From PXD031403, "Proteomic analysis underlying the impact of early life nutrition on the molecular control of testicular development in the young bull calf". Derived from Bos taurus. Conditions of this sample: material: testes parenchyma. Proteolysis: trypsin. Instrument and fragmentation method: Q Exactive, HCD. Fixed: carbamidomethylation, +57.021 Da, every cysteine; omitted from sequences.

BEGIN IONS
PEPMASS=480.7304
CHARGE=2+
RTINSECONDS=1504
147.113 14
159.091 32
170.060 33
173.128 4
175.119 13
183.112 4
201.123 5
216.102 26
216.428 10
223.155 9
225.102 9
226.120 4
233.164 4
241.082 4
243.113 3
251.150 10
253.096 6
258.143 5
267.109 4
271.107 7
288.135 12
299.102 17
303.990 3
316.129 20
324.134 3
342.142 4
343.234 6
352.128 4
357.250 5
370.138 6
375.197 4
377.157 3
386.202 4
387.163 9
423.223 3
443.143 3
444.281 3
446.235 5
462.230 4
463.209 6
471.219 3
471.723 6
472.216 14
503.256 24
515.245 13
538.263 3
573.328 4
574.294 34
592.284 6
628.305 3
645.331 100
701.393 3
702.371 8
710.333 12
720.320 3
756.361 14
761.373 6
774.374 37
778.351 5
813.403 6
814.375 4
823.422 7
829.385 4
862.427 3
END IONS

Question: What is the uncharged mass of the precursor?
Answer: The neutral mass is 959.446 Da, from (m/z − 1.00728) × 2.

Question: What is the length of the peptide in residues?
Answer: It contains 9 residues.

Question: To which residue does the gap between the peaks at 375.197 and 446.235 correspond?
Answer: The residue mass of alanine (A) is 71.037, which matches the gap of 71.038.

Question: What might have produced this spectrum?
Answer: WEAAGAAER (0.99)

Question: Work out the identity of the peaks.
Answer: 159.09 -> imm W, 175.12 -> y1, 288.14 -> a2, 316.13 -> b2, 375.20 -> y3, 387.16 -> b3, 446.24 -> y4, 471.72 -> precursor-H2O++, 472.22 -> precursor-NH3++, 503.26 -> y5, 574.29 -> y6, 628.31 -> y7-NH3, 645.33 -> y7, 756.36 -> y8-H2O, 774.37 -> y8
Probably co-isolated: HLTGEFEK/2 at m/z 480.74, with 147.11 -> y1, 251.15 -> b2, 423.22 -> y3, 538.26 -> b5, 710.33 -> y6, 814.38 -> b7, 823.42 -> y7